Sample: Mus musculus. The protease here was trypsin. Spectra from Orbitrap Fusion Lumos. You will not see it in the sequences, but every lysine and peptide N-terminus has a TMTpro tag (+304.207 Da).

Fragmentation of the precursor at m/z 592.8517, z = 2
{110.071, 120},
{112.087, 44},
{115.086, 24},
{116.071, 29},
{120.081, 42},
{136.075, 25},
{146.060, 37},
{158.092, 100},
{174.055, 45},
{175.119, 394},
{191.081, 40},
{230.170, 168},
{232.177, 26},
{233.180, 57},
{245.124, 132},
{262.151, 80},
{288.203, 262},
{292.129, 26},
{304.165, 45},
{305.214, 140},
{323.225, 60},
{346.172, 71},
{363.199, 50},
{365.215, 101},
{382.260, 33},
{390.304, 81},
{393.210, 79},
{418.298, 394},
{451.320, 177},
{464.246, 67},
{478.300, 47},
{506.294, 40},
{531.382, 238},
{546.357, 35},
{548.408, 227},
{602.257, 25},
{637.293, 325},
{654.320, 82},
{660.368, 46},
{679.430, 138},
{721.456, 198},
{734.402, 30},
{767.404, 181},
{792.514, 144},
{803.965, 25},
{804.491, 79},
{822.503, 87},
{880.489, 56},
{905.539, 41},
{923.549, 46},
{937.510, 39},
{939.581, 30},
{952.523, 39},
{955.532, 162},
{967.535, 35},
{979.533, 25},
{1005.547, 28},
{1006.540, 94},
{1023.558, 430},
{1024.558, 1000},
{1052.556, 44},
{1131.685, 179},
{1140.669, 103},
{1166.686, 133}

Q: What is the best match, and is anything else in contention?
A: LLW(+3.99)TTSR (highly likely)

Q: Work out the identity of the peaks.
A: 175.119 is y1 +R, 262.151 is y2 +S, 363.199 is y3 +T, 464.246 is y4 +T, 654.320 is y5 +W(+3.99), 767.404 is y6 +L, 418.298 is b1 +L, 531.382 is b2 +L, 721.456 is b3 +W(+3.99), 822.503 is b4 +T, 923.549 is b5 +T, 158.092 is y1-NH3, 245.124 is y2-NH3, 346.172 is y3-NH3, 637.293 is y5-NH3, 804.491 is b4-H2O, 905.539 is b5-H2O, 390.304 is a1, 112.087 is imm. R-NH3, 305.214 is tag ion

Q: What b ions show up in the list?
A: b1, b2, b3, b4 and b5.

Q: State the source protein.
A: Junction plakoglobin (Jup, Q02257), residues 327 to 333 (not unique: other genes encoding it, 1).

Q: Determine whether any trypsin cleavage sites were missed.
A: No, none.

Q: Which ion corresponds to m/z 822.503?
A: The peak at m/z 822.503 is assigned to b4, which represents the first 4 residues (LLWT), charge 1+.